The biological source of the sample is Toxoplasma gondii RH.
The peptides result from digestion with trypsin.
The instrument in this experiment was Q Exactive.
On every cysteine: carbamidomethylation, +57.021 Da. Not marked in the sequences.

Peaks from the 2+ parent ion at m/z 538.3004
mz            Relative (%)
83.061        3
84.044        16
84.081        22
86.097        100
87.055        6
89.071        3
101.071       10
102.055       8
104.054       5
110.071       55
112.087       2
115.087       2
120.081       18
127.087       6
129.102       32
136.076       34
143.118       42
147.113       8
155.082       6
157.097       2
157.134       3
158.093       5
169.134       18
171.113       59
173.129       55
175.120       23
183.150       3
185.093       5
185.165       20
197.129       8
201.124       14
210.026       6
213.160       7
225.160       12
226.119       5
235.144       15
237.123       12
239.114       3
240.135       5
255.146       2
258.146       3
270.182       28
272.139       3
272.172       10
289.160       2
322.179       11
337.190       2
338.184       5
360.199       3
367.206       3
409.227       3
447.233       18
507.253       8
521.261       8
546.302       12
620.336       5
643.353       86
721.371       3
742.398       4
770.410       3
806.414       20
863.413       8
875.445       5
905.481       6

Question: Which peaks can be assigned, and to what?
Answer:
y7+	643.353
b2+	171.113
a2+	143.118
imm Y	136.076
b3+	270.182
y1+	175.120
y8+	806.414
y5+	447.233
y6+	546.302
y7++	322.179
y9+	905.481
y1-NH3+	158.093
VSA-H2O internal	240.135
VSA internal	258.146
y3-NH3+	272.139
y4+	360.199
y3+	289.160
imm R-NH3	112.087

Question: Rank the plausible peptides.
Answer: AVVYPVSAGGR, probability 0.99

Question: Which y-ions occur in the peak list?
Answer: y1, y3, y4, y5, y6, y7, y8 and y9.

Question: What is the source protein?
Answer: SAG-related sequence SRS44 (BN1205_081610, B9QEX1), residues 1807 to 1817.

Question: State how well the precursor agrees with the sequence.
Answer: The error is +3.8 ppm, given a calculated m/z of 538.2984.

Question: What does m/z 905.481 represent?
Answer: The peak at m/z 905.481 is the ion y9+, which here means the last 9 residues (VYPVSAGGR), charge 1+.